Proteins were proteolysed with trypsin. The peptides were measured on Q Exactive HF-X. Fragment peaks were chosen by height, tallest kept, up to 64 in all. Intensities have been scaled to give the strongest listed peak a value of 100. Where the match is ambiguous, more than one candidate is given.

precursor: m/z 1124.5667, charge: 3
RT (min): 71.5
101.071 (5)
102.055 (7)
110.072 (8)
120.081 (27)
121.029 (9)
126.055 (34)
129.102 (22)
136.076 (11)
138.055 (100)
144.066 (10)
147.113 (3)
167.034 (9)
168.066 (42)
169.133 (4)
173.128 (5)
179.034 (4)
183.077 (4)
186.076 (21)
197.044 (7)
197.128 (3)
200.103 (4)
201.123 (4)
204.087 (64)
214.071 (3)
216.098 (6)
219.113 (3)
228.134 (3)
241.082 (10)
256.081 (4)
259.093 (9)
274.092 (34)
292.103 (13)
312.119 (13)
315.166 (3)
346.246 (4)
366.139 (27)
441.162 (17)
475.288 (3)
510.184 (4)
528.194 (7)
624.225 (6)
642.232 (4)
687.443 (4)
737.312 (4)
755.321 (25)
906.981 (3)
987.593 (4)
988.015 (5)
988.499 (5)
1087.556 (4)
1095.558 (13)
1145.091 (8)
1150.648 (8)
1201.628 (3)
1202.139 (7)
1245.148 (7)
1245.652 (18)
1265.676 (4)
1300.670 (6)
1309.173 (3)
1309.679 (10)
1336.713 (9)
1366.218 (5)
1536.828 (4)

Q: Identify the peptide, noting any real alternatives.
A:
- [-17.0265]-QAEESNLQSLVSQYFQTVADYGKDLVEKAK (very high)

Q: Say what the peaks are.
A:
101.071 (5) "imm. Q"
102.055 (7) "imm. E"
110.072 (8) "n/a"
120.081 (27) "imm. F"
121.029 (9) "n/a"
126.055 (34) "n/a"
129.102 (22) "y(1)-18"
136.076 (11) "imm. Y"
138.055 (100) "n/a"
144.066 (10) "n/a"
147.113 (3) "y(1)"
167.034 (9) "n/a"
168.066 (42) "n/a"
169.133 (4) "n/a"
173.128 (5) "n/a"
179.034 (4) "n/a"
183.077 (4) "b(2)"
186.076 (21) "n/a"
197.044 (7) "n/a"
197.128 (3) "n/a"
200.103 (4) "n/a"
201.123 (4) "y(2)-17"
204.087 (64) "n/a"
214.071 (3) "n/a"
216.098 (6) "n/a"
219.113 (3) "n/a"
228.134 (3) "n/a"
241.082 (10) "n/a"
256.081 (4) "n/a"
259.093 (9) "n/a"
274.092 (34) "n/a"
292.103 (13) "n/a"
312.119 (13) "b(3)"
315.166 (3) "int(SNL)"
346.246 (4) "y(3)"
366.139 (27) "n/a"
441.162 (17) "b(4)"
475.288 (3) "y(4)"
510.184 (4) "b(5)-18"
528.194 (7) "b(5)"
624.225 (6) "b(6)-18"
642.232 (4) "b(6)"
687.443 (4) "y(6)"
737.312 (4) "b(7)-18"
755.321 (25) "b(7)"
906.981 (3) "n/a"
987.593 (4) "y(9)"
988.015 (5) "y(17)(2+)"
988.499 (5) "n/a"
1087.556 (4) "y(29)(3+)"
1095.558 (13) "y(19)(2+)"
1145.091 (8) "y(20)(2+)"
1150.648 (8) "y(10)"
1201.628 (3) "y(21)(2+)"
1202.139 (7) "y(21)(2+) iso1"
1245.148 (7) "y(22)(2+)"
1245.652 (18) "y(22)(2+) iso1"
1265.676 (4) "y(11)"
1300.670 (6) "y(23)-17(2+)"
1309.173 (3) "y(23)(2+)"
1309.679 (10) "n/a"
1336.713 (9) "y(12)"
1366.218 (5) "n/a"
1536.828 (4) "y(14)"